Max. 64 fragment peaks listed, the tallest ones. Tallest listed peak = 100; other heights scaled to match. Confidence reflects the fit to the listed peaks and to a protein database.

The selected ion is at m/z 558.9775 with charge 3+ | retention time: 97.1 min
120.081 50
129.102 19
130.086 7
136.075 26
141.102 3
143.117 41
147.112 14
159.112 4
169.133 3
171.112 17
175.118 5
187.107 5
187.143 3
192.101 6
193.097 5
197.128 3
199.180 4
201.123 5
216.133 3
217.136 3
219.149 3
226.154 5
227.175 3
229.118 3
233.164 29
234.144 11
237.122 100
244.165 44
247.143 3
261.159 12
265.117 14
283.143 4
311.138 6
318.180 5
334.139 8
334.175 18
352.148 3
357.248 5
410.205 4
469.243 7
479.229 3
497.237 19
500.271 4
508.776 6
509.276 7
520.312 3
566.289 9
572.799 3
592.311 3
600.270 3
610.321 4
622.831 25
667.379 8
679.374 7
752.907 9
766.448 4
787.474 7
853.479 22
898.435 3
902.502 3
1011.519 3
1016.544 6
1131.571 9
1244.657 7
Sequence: AVFILDNDGNRLLSK [secure, 99%]
Modifications: none
Formula: C74H123N21O23
Calculated monoisotopic mass: 1673.9101 Da
Intensity explained: 38%
Bond coverage: 9 of 14
Organism: Sparus aurata
Observed mass: 1673.911 Da
Residues the ladder does not order: A1-V2, G9-L13
Annotated peaks:
120.081 50 Imm-F
129.102 19 y1-H2O
130.086 7 y1-NH3
136.075 26 n/a
141.102 3 n/a
143.117 41 a2
147.112 14 y1
159.112 4 n/a
169.133 3 n/a
171.112 17 b2
175.118 5 n/a
187.107 5 n/a
187.143 3 n/a
192.101 6 n/a
193.097 5 n/a
197.128 3 n/a
199.180 4 n/a
201.123 5 n/a
216.133 3 y2-H2O
217.136 3 n/a
219.149 3 n/a
226.154 5 n/a
227.175 3 n/a
229.118 3 n/a
233.164 29 n/a
234.144 11 y2
237.122 100 n/a
244.165 44 n/a
247.143 3 n/a
261.159 12 n/a
265.117 14 n/a
283.143 4 n/a
311.138 6 n/a
318.180 5 b3
334.139 8 n/a
334.175 18 n/a
352.148 3 n/a
357.248 5 n/a
410.205 4 n/a
469.243 7 n/a
479.229 3 n/a
497.237 19 n/a
500.271 4 n/a
508.776 6 y9 2+
509.276 7 y9 2+ 13C
520.312 3 n/a
566.289 9 y10 2+
572.799 3 n/a
592.311 3 n/a
600.270 3 n/a
610.321 4 n/a
622.831 25 y11 2+
667.379 8 n/a
679.374 7 y12 2+
752.907 9 y13 2+
766.448 4 n/a
787.474 7 y7
853.479 22 n/a
898.435 3 n/a
902.502 3 y8
1011.519 3 n/a
1016.544 6 y9
1131.571 9 y10
1244.657 7 y11

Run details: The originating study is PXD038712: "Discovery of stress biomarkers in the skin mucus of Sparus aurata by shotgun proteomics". The sample derives from Sparus aurata. The digest was prepared with trypsin. Spectra were acquired on Q Exactive.